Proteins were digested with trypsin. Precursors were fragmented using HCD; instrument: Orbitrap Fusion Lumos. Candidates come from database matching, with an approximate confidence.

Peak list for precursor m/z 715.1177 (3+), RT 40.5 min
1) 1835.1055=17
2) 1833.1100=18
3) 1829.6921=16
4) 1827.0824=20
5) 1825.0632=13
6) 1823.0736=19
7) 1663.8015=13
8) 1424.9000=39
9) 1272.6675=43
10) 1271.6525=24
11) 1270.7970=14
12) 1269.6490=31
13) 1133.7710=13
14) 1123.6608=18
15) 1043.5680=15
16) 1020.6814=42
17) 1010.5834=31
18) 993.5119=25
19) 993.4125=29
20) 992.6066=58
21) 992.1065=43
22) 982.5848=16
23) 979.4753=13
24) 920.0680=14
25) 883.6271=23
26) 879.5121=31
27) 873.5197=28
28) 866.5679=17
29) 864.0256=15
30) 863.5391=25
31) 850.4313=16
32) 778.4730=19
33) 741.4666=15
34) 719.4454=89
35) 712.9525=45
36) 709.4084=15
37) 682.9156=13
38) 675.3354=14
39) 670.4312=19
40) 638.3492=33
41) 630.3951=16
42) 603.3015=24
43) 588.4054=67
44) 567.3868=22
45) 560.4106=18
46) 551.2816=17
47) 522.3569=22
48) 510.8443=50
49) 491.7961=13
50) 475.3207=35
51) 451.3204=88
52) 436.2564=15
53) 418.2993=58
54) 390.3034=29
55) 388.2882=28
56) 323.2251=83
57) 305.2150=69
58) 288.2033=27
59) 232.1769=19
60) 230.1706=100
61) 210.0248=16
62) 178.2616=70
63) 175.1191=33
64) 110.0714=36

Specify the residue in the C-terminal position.
Lysine (K).

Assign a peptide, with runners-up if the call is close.
[+304.2071]-IGIMPGHIHK[+304.2071]K[+304.2071]
Est. probability: 99%

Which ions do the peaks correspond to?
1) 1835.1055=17 ?
2) 1833.1100=18 ?
3) 1829.6921=16 ?
4) 1827.0824=20 ?
5) 1825.0632=13 ?
6) 1823.0736=19 ?
7) 1663.8015=13 ?
8) 1424.9000=39 y7
9) 1272.6675=43 ?
10) 1271.6525=24 ?
11) 1270.7970=14 ?
12) 1269.6490=31 ?
13) 1133.7710=13 y4
14) 1123.6608=18 b8
15) 1043.5680=15 ?
16) 1020.6814=42 y3
17) 1010.5834=31 b7
18) 993.5119=25 ?
19) 993.4125=29 ?
20) 992.6066=58 ?
21) 992.1065=43 ?
22) 982.5848=16 a7
23) 979.4753=13 ?
24) 920.0680=14 ?
25) 883.6271=23 y2
26) 879.5121=31 ?
27) 873.5197=28 b6
28) 866.5679=17 ?
29) 864.0256=15 ?
30) 863.5391=25 ?
31) 850.4313=16 ?
32) 778.4730=19 y8^2
33) 741.4666=15 ?
34) 719.4454=89 b4
35) 712.9525=45 y7^2
36) 709.4084=15 ?
37) 682.9156=13 ?
38) 675.3354=14 ?
39) 670.4312=19 ?
40) 638.3492=33 ?
41) 630.3951=16 ?
42) 603.3015=24 ?
43) 588.4054=67 b3
44) 567.3868=22 y4^2
45) 560.4106=18 a3
46) 551.2816=17 ?
47) 522.3569=22 ?
48) 510.8443=50 y3^2
49) 491.7961=13 ?
50) 475.3207=35 b2
51) 451.3204=88 y1
52) 436.2564=15 ?
53) 418.2993=58 b1
54) 390.3034=29 a1
55) 388.2882=28 ?
56) 323.2251=83 ?
57) 305.2150=69 intact tag
58) 288.2033=27 ?
59) 232.1769=19 ?
60) 230.1706=100 ?
61) 210.0248=16 ?
62) 178.2616=70 ?
63) 175.1191=33 ?
64) 110.0714=36 H immonium
Looks chimeric with: [+304.2071]-MDGIEEK[+304.2071] [z=2] - 551.2816 b2; 709.4084 y3; 850.4313 b5; 879.5121 y5; 979.4753 b6